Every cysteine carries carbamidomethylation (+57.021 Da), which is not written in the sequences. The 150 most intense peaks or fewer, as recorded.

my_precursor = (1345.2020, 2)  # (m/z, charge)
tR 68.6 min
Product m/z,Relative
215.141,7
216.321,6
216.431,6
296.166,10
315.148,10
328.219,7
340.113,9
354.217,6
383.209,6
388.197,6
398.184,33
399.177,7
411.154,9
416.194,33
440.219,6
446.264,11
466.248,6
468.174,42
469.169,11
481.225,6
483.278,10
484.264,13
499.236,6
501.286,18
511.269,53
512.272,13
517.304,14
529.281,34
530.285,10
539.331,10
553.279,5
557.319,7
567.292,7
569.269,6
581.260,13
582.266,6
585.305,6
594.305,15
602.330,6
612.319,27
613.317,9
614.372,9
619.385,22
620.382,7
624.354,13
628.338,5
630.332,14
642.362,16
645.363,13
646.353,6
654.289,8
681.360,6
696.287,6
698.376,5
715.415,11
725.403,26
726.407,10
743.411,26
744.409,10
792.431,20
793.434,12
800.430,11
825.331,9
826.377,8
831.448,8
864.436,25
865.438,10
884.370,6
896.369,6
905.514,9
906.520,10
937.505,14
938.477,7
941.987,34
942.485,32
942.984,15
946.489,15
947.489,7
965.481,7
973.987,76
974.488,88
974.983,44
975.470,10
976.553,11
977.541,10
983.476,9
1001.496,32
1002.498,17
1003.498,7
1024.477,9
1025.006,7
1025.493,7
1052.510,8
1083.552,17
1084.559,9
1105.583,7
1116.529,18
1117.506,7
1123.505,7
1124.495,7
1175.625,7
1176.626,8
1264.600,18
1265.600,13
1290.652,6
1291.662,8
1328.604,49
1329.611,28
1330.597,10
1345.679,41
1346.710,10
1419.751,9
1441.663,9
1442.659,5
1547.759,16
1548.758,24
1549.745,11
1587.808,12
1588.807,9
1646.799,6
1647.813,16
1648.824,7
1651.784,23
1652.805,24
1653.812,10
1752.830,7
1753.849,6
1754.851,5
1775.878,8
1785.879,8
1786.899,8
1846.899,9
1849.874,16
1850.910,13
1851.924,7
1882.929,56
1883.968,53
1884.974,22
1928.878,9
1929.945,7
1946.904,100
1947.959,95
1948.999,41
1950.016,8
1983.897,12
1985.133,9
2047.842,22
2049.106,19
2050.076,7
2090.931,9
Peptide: AGWTIITPPTPIIPDDHPLWM(+15.99)SSK
Confidence: secure
Also possible: none found
Modified residues: oxidation on M21; Elemental formula: C125H189N29O35S; Theoretical neutral mass: 2688.3622 Da; Error: +10.1 ppm; Bonds covered: 13 of 23; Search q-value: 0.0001; Source protein: Glycine amidinotransferase, mitochondrial (GATM, P50440); Position in protein: 333-356; Species: Homo sapiens; Measured neutral mass: 2688.389 Da; Stretches of unproven order: A1-W3, P11-I12, P14-D15, P18-L19, W20-K24
What each peak is: [(974.488, "y17^2+ iso1"), (973.987, "y17^2+"), (511.269, "b5-18"), (1328.604, "y11"), (974.983, "y17^2+ iso2"), (941.987, "y17-64^2+"), (529.281, "b5"), (416.194, "b4"), (398.184, "b4-18"), (1001.496, "y8"), (942.485, "y17-64^2+ iso1"), (1329.611, "y11 iso1"), (725.403, "b7-18"), (743.411, "b7"), (864.436, "y7"), (1651.784, "y14"), (619.385, "int(PPTPII)"), (501.286, "a5"), (1116.529, "y9"), (1264.600, "y11-64"), (1002.498, "y8 iso1"), (642.362, "b6"), (942.984, "y17-64^2+ iso2"), (937.505, "b9"), (512.272, "b5-18 iso1"), (624.354, "b6-18"), (1265.600, "y11-64 iso1"), (800.430, "y7-64"), (715.415, "a7"), (865.438, "y7 iso1"), (726.407, "b7-18 iso1"), (744.409, "b7 iso1"), (530.285, "b5 iso1"), (315.148, "b3"), (983.476, "y8-18"), (1441.663, "y12"), (614.372, "a6"), (654.289, "y5"), (1752.830, "y15"), (1929.945, "y17-17"), (1003.498, "y8 iso2"), (965.481, "y17-17^2+"), (388.197, "a4"), (1442.659, "y12 iso1")]

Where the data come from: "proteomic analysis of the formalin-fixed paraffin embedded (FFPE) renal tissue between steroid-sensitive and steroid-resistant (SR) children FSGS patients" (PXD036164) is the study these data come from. Species of origin: Homo sapiens. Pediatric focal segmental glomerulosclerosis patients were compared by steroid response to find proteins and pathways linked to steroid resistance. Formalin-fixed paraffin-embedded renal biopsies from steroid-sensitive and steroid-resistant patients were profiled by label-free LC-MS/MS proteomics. Sample conditions: material: kidney biopsy, formalin-fixed paraffin-embedded; clinical group: focal segmental glomerulosclerosis (children). Enzyme used for proteolysis: trypsin. Spectra were recorded on Q Exactive HF using HCD fragmentation.